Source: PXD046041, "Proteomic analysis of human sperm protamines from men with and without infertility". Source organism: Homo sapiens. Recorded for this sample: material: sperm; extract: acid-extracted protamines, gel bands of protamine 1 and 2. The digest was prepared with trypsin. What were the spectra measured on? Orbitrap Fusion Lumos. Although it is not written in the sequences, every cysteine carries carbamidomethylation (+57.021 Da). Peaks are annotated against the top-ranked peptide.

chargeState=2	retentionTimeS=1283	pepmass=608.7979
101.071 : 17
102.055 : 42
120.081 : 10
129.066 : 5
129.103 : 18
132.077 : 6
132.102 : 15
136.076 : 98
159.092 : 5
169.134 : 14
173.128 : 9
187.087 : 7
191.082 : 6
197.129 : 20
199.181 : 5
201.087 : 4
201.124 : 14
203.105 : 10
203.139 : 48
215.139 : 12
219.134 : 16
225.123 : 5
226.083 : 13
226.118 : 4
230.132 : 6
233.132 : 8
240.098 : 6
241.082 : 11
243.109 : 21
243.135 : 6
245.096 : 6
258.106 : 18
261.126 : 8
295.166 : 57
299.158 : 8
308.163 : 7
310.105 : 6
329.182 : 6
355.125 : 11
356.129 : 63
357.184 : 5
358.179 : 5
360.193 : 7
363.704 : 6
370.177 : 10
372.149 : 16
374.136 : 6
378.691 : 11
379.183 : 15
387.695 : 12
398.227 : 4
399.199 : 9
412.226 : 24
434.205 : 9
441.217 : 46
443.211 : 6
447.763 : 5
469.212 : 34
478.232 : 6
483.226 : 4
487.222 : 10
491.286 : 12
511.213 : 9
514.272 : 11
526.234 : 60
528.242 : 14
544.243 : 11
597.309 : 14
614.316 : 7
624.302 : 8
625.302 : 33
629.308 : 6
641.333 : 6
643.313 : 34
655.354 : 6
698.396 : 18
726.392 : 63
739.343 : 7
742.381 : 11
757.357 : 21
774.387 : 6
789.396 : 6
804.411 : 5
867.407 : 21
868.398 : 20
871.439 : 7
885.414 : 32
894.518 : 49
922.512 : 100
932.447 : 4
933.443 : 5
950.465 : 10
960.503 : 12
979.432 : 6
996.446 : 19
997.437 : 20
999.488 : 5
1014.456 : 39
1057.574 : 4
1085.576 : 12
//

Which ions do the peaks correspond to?
203.139 -> y2 +LA, 374.136 -> b3 +EPM[Oxidation], 487.222 -> b4 +I, 544.243 -> b5 +G, 643.313 -> b6 +V, 757.357 -> b7 +N, 885.414 -> b8 +Q, 1014.456 -> b9 +E, 443.211 -> y4-NH3, 356.129 -> b3-H2O, 469.212 -> b4-H2O, 526.234 -> b5-H2O, 625.302 -> b6-H2O, 739.343 -> b7-H2O, 867.407 -> b8-H2O, 950.465 -> b9-CH4SO, 996.446 -> b9-H2O, 997.437 -> b9-NH3, 102.055 -> a1, 358.179 -> internal PM[Oxidation]I, 372.149 -> internal NQE, 399.199 -> internal GVNQ, 514.272 -> internal PM[Oxidation]IGV, 101.071 -> imm. Q

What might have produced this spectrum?
EPM[Oxidation]IGVNQELA (confidence 0.99)